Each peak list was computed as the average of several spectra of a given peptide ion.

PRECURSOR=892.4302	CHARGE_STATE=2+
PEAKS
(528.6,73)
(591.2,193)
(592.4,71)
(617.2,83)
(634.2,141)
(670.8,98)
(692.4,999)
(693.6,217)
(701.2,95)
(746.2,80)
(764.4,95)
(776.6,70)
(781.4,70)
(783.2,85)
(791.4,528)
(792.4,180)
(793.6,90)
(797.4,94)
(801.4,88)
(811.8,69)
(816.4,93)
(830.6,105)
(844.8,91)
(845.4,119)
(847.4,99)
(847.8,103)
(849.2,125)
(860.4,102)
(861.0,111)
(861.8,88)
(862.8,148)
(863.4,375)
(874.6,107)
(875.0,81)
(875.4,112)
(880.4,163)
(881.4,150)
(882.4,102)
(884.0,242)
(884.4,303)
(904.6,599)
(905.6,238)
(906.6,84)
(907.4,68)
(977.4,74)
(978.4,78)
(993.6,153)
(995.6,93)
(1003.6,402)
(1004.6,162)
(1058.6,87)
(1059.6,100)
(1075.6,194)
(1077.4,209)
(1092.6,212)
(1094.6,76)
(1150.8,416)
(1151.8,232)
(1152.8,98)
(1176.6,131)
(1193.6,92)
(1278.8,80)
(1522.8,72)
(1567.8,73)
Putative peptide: M(ox)DENQFVLVTSTNAAK (90%)
PTMs: oxidation on M1
Chemical formula: C75H122N20O28S
Intensity explained: 61%
Fragment assignments: 591.2: y6, 617.2: b5-NH3, 634.2: b5, 692.4: y7, 693.6: y7 iso1, 764.4: b6-NH3, 781.4: b6, 791.4: y8, 792.4: y8 iso1, 863.4: b7-NH3, 880.4: b7, 884.4: prec-NH3^2+, 904.6: y9, 905.6: y9 iso1, 993.6: b8, 1003.6: y10, 1004.6: y10 iso1, 1075.6: b9-NH3, 1092.6: b9, 1150.8: y11, 1151.8: y11 iso1, 1176.6: b10-NH3, 1193.6: b10, 1278.8: y12

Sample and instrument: The sample comes from Danio rerio. Fragmentation method: CID. Fragments were measured at unit resolution, so match them within 0.5 m/z.